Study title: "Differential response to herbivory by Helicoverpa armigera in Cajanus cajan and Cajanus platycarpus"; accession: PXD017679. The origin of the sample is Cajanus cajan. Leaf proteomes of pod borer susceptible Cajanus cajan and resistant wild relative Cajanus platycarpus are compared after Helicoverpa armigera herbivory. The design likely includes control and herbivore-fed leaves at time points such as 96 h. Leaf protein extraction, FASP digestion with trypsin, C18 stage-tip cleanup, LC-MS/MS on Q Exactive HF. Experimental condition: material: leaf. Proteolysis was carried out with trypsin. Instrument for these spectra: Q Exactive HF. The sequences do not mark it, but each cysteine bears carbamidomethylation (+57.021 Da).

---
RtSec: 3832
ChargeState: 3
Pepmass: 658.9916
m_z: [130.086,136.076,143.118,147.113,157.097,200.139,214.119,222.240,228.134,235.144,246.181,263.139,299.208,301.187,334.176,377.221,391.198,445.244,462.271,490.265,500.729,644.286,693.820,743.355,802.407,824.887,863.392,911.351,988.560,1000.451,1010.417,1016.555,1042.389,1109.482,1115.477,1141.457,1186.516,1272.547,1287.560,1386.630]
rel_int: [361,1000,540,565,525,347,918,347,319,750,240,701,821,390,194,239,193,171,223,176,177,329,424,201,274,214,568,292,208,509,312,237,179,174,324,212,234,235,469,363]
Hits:
- VGGIYVVTADHGNAEDMVK | 99%
Modified residues: none
Formula: C85H135N23O29S
Monoisotopic mass: 1973.9517 Da
Precursor mass error: +0.7 ppm
Measured neutral mass: 1973.953 Da
Ion assignments: imm. Y 136.08 | b3+ 214.12 | YV-CO internal 235.14 | YV internal 263.14 | y8+ 863.39 | y1+ 147.11 | b2+ 157.10 | y9+ 1000.45 | y12+ 1287.56 | y13++ 693.82 | y13+ 1386.63 | y1-NH3+ 130.09 | y12++ 644.29 | y10+ 1115.48 | GGI internal 228.13 | y2+ 246.18 | y3+ 377.22 | y11+ 1186.52 | a5+ 462.27 | y15++ 824.89 | y14++ 743.36 | GIY internal 334.18 | GGIY internal 391.20 | y9++ 500.73 | b5+ 490.27